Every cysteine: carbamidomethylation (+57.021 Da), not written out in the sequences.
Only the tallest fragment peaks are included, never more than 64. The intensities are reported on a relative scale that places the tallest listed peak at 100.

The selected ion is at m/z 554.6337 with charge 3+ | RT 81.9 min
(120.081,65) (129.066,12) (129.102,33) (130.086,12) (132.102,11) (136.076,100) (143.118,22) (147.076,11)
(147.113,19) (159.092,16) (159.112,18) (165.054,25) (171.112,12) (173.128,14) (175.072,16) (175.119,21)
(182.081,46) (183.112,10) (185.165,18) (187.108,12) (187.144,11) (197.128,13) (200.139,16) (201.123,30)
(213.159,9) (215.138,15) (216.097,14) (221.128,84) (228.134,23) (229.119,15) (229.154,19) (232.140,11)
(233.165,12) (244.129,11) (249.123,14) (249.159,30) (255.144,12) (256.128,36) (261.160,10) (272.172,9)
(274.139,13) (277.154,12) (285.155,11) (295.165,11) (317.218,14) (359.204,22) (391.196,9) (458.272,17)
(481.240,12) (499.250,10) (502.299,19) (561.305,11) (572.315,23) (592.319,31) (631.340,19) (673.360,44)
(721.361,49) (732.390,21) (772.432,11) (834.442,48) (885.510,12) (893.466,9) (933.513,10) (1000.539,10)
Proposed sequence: TFGLDKDLVTNVSPR
P(correct): 99%
Mods: none | Mass error: +0.5 ppm | Matched intensity: 26% | Protein's organism: Danio rerio | Observed mass: 1660.879 Da
Fragment assignments: 120.081 is F immonium; 175.119 is y1; 221.128 is a2; 249.123 is b2; 255.144 is y2-17; 272.172 is y2; 359.204 is y3; 458.272 is y4; 572.315 is y5; 673.360 is y6; 772.432 is y7; 885.510 is y8; 1000.539 is y9

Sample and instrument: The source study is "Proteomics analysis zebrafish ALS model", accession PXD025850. Species sampled: Danio rerio. Proteins were digested with trypsin. Measurements were performed with Q Exactive as the instrument.